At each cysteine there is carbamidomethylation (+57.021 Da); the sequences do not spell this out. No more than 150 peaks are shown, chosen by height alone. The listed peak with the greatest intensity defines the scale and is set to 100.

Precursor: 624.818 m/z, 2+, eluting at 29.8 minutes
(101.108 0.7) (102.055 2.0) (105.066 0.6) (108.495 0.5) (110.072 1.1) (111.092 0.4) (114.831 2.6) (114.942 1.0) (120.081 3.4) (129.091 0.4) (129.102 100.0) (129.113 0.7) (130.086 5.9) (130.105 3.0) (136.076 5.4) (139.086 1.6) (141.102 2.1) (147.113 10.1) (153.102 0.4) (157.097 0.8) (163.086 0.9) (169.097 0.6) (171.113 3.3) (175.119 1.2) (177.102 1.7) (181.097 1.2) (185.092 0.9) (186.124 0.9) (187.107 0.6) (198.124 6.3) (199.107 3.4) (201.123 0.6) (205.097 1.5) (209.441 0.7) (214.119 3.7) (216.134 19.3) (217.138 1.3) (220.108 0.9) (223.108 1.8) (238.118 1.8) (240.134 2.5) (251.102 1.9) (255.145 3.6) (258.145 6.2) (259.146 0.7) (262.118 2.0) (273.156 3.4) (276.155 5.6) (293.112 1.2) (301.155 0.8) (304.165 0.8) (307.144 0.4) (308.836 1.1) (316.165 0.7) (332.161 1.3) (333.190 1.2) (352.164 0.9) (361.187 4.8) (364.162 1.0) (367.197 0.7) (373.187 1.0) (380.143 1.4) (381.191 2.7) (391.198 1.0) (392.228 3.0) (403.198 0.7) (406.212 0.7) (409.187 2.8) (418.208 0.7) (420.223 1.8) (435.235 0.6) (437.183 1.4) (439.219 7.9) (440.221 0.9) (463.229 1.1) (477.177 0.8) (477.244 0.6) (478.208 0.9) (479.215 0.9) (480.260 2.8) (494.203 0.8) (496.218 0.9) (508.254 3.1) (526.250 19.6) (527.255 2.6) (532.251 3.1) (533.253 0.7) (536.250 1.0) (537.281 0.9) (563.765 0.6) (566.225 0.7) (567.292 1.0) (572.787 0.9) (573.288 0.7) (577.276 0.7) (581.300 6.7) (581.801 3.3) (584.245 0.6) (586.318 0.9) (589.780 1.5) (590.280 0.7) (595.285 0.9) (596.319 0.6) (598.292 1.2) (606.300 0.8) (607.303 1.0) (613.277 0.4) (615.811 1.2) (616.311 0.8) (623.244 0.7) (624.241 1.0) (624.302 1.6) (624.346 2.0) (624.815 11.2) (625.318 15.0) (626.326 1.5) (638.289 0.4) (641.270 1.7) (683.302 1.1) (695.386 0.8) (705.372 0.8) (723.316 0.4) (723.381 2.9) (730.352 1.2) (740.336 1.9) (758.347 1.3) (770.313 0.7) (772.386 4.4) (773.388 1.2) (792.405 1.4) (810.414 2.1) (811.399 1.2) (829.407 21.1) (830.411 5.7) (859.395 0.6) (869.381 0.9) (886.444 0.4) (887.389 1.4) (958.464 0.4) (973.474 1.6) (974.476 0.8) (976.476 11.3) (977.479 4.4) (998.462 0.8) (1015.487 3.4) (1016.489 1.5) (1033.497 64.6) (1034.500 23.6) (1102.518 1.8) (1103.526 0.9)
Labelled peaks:
mz,ion
101.11,K immonium
102.06,E immonium
120.08,F immonium
129.10,y1-H2O
130.09,y1-NH3
130.11,y1-H2O 13C
136.08,Y immonium
147.11,y1
169.10,internal-VS-H2O
177.10,internal-GF-CO
186.12,internal-KG
187.11,internal-VS
198.12,b2-H2O
199.11,b2-NH3
205.10,internal-GF
216.13,b2
217.14,b2 13C
223.11,internal-SY-CO
251.10,internal-SY
255.15,b3-H2O
258.15,y2-H2O
259.15,y2-H2O 13C
262.12,internal-GFG
273.16,b3
276.16,y2
293.11,internal-YE
304.17,internal-GFV
333.19,internal-KGF
352.16,internal-FGF
380.14,internal-SYE
391.20,internal-GFVS
392.23,a4
403.20,b4-NH3
409.19,internal-GFGF
420.22,b4
439.22,y3
440.22,y3 13C
477.24,b5
479.22,internal-VSYE
526.25,y4
527.26,y4 13C
572.79,y10-NH3²⁺
573.29,y10-NH3²⁺ 13C
581.30,y10²⁺
581.80,y10²⁺ 13C
606.30,b6-H2O
607.30,y5-H2O
615.81,prec-H2O²⁺
616.31,prec-H2O²⁺ 13C
624.82,prec²⁺
625.32,prec²⁺ 13C
695.39,a7
705.37,b7-H2O
723.38,b7
772.39,y6
773.39,y6 13C
792.41,b8-H2O
810.41,b8
811.40,y7-H2O
829.41,y7
830.41,y7 13C
958.46,y8-H2O
973.47,b9
974.48,b9 13C
976.48,y8
977.48,y8 13C
1015.49,y9-H2O
1016.49,y9-H2O 13C
1033.50,y9
1034.50,y9 13C
1102.52,b10
1103.53,b10 13C
Plausible peptides: {"SKGFGFVSYEK": "99%"}
PTMs: none | Molecular formula: C59H85N13O17 | Monoisotopic mass: 1247.6186 Da | Explained intensity: 82% | Organism: Homo sapiens | Order not shown by the fragments: F6-V7

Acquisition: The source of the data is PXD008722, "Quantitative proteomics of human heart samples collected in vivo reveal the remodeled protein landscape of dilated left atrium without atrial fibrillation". The origin of the sample is Homo sapiens. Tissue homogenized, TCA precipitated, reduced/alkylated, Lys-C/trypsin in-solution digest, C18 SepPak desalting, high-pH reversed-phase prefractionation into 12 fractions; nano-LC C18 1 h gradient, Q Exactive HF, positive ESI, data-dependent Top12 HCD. Sample details: material: right atrium biopsy; clinical group: mitral valve regurgitation; fraction: 10. Proteins were cut into peptides with trypsin. Method used for fragmentation: HCD.